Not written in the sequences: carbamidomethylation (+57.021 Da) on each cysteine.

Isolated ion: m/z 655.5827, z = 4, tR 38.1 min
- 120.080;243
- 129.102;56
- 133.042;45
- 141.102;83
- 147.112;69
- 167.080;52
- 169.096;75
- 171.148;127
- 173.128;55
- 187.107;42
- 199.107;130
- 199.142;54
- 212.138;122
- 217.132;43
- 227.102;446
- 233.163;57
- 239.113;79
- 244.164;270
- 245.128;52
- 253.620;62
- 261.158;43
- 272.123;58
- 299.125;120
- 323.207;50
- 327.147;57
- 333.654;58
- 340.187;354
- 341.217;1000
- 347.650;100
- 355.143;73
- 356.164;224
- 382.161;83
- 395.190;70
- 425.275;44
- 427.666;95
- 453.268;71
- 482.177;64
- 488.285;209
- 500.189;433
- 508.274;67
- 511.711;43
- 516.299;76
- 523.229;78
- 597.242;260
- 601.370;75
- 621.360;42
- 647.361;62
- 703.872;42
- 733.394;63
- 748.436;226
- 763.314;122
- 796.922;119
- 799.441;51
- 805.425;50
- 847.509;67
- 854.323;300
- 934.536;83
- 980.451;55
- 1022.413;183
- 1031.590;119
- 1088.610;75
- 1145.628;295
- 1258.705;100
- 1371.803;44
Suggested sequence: THTCPPCPAPELLGGPSVFLFPPK (confidence 0.99)
Mods: only the fixed ones | Molecular formula: C121H183N29O32S2 | Theoretical neutral mass: 2618.3025 Da | Precursor error: -0.3 ppm | Intensity explained: 81% | Observed mass: 2618.302 Da
Fragment matches:
- 120.080;243 [imm(F)]
- 129.102;56 [y1-18]
- 133.042;45 [imm(C(cam))]
- 141.102;83 [internal PA-28]
- 147.112;69 [y1]
- 167.080;52 [none]
- 169.096;75 [internal PA]
- 171.148;127 [none]
- 173.128;55 [none]
- 187.107;42 [internal SV]
- 199.107;130 [internal PE-28]
- 199.142;54 [none]
- 212.138;122 [none]
- 217.132;43 [internal FP-28]
- 227.102;446 [internal PE]
- 233.163;57 [internal FL-28]
- 239.113;79 [b2]
- 244.164;270 [y2]
- 245.128;52 [internal FP]
- 253.620;62 [none]
- 261.158;43 [internal FL]
- 272.123;58 [none]
- 299.125;120 [b5^2+]
- 323.207;50 [y3-18]
- 327.147;57 [none]
- 333.654;58 [none]
- 340.187;354 [internal PEL]
- 341.217;1000 [y3]
- 347.650;100 [b6^2+]
- 355.143;73 [internal CPP]
- 356.164;224 [none]
- 382.161;83 [none]
- 395.190;70 [internal PAPE]
- 425.275;44 [none]
- 427.666;95 [b7^2+]
- 453.268;71 [internal PELL]
- 482.177;64 [b4-18]
- 488.285;209 [y4]
- 500.189;433 [b4]
- 508.274;67 [internal PAPEL]
- 511.711;43 [b9^2+]
- 516.299;76 [y9^2+]
- 523.229;78 [internal PPCPA]
- 597.242;260 [b5]
- 601.370;75 [y5]
- 621.360;42 [internal PAPELL]
- 647.361;62 [none]
- 703.872;42 [none]
- 733.394;63 [none]
- 748.436;226 [y6]
- 763.314;122 [none]
- 796.922;119 [none]
- 799.441;51 [y15^2+]
- 805.425;50 [none]
- 847.509;67 [y7]
- 854.323;300 [b7]
- 934.536;83 [y8]
- 980.451;55 [none]
- 1022.413;183 [b9]
- 1031.590;119 [y9]
- 1088.610;75 [y10]
- 1145.628;295 [y11]
- 1258.705;100 [y12]
- 1371.803;44 [y13]

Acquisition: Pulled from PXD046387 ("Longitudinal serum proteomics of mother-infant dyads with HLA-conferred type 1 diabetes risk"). The sample was taken from Homo sapiens. Conditions of this sample: material: cord blood serum; clinical group: HLA-conferred type 1 diabetes risk; time: birth. The proteins had been digested by trypsin. Spectra from Q Exactive HF, fragmentation method HCD.